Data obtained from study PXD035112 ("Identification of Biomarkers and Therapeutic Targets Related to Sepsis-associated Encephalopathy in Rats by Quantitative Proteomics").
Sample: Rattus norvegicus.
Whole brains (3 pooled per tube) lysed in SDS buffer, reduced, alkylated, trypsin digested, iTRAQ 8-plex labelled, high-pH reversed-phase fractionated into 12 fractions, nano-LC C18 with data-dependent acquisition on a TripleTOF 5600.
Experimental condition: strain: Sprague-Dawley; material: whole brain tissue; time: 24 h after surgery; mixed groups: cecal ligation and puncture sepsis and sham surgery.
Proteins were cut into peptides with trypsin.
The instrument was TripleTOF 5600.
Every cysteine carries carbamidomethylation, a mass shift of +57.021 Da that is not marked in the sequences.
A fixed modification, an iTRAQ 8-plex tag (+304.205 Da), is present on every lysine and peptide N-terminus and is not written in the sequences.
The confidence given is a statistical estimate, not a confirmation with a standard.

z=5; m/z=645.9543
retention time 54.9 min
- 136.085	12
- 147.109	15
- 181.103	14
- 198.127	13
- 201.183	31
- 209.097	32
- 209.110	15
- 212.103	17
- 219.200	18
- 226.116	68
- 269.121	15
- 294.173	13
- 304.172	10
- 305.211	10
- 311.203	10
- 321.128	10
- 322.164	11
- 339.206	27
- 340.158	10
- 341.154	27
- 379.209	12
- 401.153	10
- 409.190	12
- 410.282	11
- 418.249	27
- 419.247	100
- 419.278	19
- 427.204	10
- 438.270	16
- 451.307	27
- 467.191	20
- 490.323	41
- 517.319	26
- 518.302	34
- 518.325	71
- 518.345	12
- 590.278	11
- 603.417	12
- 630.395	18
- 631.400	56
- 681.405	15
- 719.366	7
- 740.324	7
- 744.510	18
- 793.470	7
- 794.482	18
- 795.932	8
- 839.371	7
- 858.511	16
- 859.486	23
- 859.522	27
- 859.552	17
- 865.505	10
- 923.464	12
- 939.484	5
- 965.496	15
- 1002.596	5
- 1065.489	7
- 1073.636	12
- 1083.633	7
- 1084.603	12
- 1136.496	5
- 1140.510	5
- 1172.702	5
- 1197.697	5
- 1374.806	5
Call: NVLLDPQLVPGGGASEMAVAHALTEK (probable, 90%)
Mods: only the fixed ones
Chemical formula: C128[13C]14H237N37[15N]2O43S
Monoisotopic mass: 3224.7689 Da
Mass error: -10.4 ppm
Intensity explained: 37%
Bonds covered: 12 of 25
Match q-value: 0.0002
Neutral mass: 3224.735 Da
Residues the ladder does not order: L4-D5, P6-L8, P10-A14, S15-A18, H21-A22, T24-K26
Annotated peaks: 212.103: internal-PGG | 305.211: intact tag | 379.209: internal-AVAH | 419.247: b1 | 438.270: internal-PQLV | 490.323: a2 | 518.325: b2 | 603.417: a3 | 631.400: b3 | 681.405: y3 | 794.482: y4 | 795.932: y12(2+) | 859.522: b5 | 965.496: y17(2+) | 1002.596: y6 | 1073.636: y7 | 1172.702: y8 | 1197.697: b8